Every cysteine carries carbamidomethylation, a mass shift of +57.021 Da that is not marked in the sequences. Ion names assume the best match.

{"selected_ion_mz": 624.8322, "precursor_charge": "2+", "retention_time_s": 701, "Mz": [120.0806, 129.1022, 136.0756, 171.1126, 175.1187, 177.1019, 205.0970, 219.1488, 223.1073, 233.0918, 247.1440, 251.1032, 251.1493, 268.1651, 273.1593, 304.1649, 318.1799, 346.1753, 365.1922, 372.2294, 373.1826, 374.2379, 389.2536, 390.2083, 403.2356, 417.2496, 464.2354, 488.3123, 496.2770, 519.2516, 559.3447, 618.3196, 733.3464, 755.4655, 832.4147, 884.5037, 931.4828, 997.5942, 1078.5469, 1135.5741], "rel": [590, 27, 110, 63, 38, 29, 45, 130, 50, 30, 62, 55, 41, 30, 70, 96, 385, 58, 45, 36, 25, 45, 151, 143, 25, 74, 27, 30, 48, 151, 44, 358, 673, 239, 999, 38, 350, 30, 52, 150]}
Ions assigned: Imm-F = 120.0806 | b2 = 171.1126 | y1 = 175.1187 | int GF-CO = 177.1019 | int GF = 205.0970 | int FV-CO = 219.1488 | int FV = 247.1440 | int GFV = 304.1649 | b3 = 318.1799 | y4-NH3 = 373.1826 | a4 = 389.2536 | y4 = 390.2083 | int GFVV = 403.2356 | b4 = 417.2496 | y5 = 519.2516 | y6 = 618.3196 | y7 = 733.3464 | y8 = 832.4147 | y9 = 931.4828 | y10 = 1078.5469 | y11 = 1135.5741
Possible identities:
1. LGFVVDVEAGSR 0.99
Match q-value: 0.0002; Residues whose order the peaks leave open: A9-S11

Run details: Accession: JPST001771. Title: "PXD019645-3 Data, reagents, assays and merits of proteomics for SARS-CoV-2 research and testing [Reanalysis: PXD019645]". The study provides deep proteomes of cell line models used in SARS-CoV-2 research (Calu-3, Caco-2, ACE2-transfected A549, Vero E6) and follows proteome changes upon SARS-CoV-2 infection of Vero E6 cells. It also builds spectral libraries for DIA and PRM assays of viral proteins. The peptides come from proteins digested with trypsin. For these measurements the instrument was Orbitrap Fusion Lumos.